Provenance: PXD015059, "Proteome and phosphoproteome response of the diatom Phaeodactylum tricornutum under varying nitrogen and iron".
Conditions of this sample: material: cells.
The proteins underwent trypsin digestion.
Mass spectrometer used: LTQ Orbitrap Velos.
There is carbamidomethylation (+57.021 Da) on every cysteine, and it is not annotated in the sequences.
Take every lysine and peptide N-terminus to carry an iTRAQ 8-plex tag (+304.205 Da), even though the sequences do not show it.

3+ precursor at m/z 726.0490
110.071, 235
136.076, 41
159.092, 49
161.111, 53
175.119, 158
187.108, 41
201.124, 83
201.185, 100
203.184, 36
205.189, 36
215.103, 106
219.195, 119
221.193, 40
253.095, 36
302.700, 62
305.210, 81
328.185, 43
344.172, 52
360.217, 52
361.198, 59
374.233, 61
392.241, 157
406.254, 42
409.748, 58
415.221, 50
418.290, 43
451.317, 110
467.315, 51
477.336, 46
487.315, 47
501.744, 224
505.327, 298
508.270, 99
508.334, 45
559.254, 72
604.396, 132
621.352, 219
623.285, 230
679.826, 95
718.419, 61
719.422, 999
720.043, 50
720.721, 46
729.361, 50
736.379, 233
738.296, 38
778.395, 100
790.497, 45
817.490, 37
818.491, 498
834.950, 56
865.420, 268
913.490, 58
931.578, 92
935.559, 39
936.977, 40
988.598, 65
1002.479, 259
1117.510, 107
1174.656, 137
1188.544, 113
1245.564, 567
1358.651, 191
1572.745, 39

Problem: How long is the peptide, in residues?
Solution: 16 residues long.

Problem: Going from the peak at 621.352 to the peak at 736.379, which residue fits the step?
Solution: The difference is 115.027, which corresponds to aspartate (D), residue mass 115.027.

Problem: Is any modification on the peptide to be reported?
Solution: None.

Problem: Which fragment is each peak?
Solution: 110.071 imm H, 159.092 imm W, 175.119 y1, 187.108 VD-CO internal, 215.103 VD internal, 253.095 DH internal, 305.210 intact tag, 328.185 IVD internal, 344.172 y2-NH3, 361.198 y2, 392.241 b1, 477.336 a2, 487.315 b2-H2O, 501.744 y7^2, 505.327 b2, 508.270 y3, 559.254 y8^2, 604.396 b3, 621.352 y4, 623.285 y10^2, 679.826 y11^2, 719.422 b4, 720.043 prec-H2O^3, 729.361 y12^2, 736.379 y5, 778.395 b12^2, 790.497 a5, 818.491 b5, 834.950 b13^2, 865.420 y6, 931.578 b6, 988.598 b7, 1002.479 y7, 1117.510 y8, 1174.656 b9, 1188.544 y9, 1245.564 y10, 1358.651 y11, 1572.745 y13

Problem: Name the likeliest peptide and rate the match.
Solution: SIVDVIGADHEDIFWR - 99%